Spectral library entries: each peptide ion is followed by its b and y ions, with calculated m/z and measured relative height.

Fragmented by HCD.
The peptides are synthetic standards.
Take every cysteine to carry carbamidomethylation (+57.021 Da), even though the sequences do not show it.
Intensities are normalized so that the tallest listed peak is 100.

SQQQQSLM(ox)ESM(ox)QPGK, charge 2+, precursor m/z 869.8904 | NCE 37
147.113 10 y1
204.134 22 y2
216.098 43 b2
301.187 100 y3
344.156 21 b3
429.246 6 y4
472.215 11 b4
576.281 7 y5
600.274 3 b5
663.313 13 y6
792.356 11 y7
939.391 9 y8
1052.475 3 y9
1139.507 8 y10
1267.566 4 y11

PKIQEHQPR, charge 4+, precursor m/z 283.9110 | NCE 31
136.589 15 y2^2
175.119 79 y1
226.155 17 b2
245.138 4 b6^3
269.148 7 y4^2
272.172 100 y2
339.239 4 b3
367.203 2 b6^2
400.230 22 y3
454.241 3 y7^2
537.289 5 y4
666.332 4 y5
794.390 2 y6

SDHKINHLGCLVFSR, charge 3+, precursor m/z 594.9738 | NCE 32
175.119 6 y1
203.066 1 b2
262.151 3 y2
340.125 11 b3
391.205 3 y6^2
409.219 13 y3
416.707 18 b7^2
468.220 5 b4
473.249 18 b8^2
476.258 1 y8^2
501.759 4 b9^2
508.288 17 y4
544.787 9 y9^2
581.304 4 b5
581.775 6 b10^2
601.809 5 y10^2
621.372 13 y5
638.317 4 b11^2
658.351 9 y11^2
687.851 3 b12^2
695.347 1 b6
722.398 23 y12^2
781.403 14 y6
790.928 4 y13^2
832.406 8 b7
838.424 100 y7
951.508 23 y8
1088.567 3 y9

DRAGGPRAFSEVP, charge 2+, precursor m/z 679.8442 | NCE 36
116.071 30 y1
215.139 6 y2
272.135 8 b2
343.172 2 b3
355.688 6 b7^2
391.207 1 b8^2
457.215 3 b5
464.741 2 b9^2
508.257 4 b10^2
508.762 1 y10^2
572.778 76 b11^2
622.331 100 y12^2
959.495 1 y9
1015.507 1 b10
1016.516 5 y10
1087.553 10 y11

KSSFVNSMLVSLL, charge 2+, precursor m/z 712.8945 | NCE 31
132.102 23 y1
245.186 55 y2
332.177 3 b6^2
332.218 14 y3
375.693 9 b7^2
431.286 4 y4
441.213 16 b8^2
450.235 6 b4
497.755 22 b9^2
547.289 8 b10^2
549.303 18 b5
590.805 19 b11^2
647.347 4 b12^2
663.346 8 b6
750.378 26 b7
881.419 88 b8
994.503 100 b9
1093.571 43 b10
1180.603 50 b11
1293.687 8 b12

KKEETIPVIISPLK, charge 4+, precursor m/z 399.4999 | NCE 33
129.102 22 b2^2
147.113 35 y1
179.128 5 y3^2
222.644 3 y4^2
257.197 3 b2
258.145 1 b4^2
260.197 24 y2
279.186 2 y5^2
308.669 1 b5^2
357.250 100 y3
365.211 18 b6^2
386.240 2 b3
413.737 39 b7^2
444.282 95 y4
463.271 18 b8^2
515.282 4 b4
519.813 2 b9^2
557.366 53 y5
616.330 10 b5
670.450 15 y6
729.414 30 b6
826.467 2 b7
925.535 21 b8
1038.619 1 b9

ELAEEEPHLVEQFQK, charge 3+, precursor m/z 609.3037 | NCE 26
147.113 5 y1
243.134 14 b2
275.171 3 y2
314.171 2 b3
422.240 3 y3
514.780 12 y8^2
550.298 4 y4
563.306 57 y9^2
627.828 11 y10^2
679.341 9 y5
692.349 64 y11^2
756.870 50 y12^2
778.409 11 y6
792.389 100 y13^2
848.931 3 y14^2
891.493 7 y7
1028.552 2 y8
1125.605 8 y9